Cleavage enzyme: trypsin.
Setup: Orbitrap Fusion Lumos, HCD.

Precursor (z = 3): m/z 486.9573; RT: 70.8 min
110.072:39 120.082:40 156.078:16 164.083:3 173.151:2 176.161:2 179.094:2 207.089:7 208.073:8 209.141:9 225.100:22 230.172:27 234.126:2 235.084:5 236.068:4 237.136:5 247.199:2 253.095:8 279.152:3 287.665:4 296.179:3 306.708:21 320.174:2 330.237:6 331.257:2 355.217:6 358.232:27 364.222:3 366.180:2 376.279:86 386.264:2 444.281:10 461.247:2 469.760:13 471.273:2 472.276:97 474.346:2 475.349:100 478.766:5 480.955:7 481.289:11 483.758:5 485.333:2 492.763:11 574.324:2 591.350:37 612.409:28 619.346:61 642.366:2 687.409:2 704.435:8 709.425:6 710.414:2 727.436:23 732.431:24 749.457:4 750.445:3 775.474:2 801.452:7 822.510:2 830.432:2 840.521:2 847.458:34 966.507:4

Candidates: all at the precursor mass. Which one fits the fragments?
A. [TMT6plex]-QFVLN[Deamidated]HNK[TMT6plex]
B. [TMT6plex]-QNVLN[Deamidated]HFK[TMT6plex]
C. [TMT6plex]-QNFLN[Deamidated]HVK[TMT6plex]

Answer: C

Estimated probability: 0.99
Marked peaks:
376.279	y(1)
475.349	y(2)
612.409	y(3)
306.708	y(3)^2
727.436	y(4)
364.222	y(4)^2
840.521	y(5)
358.232	b(1)
472.276	b(2)
619.346	b(3)
732.431	b(4)
847.458	b(5)
492.763	b(6)^2
709.425	y(4)-H2O
710.414	y(4)-NH3
830.432	b(5)-NH3
966.507	b(6)-H2O
483.758	b(6)-H2O^2
330.237	a(1)
444.281	a(2)
591.350	a(3)
704.435	a(4)
480.955	prec-H2O^3
209.141	int. HV-CO
225.100	int. N[Deamidated]H-CO
237.136	int. HV
253.095	int. N[Deamidated]H
366.180	int. LN[Deamidated]H
110.072	immonium H
120.082	immonium F
230.172	intact tag
481.289	prec-H2O^3 iso1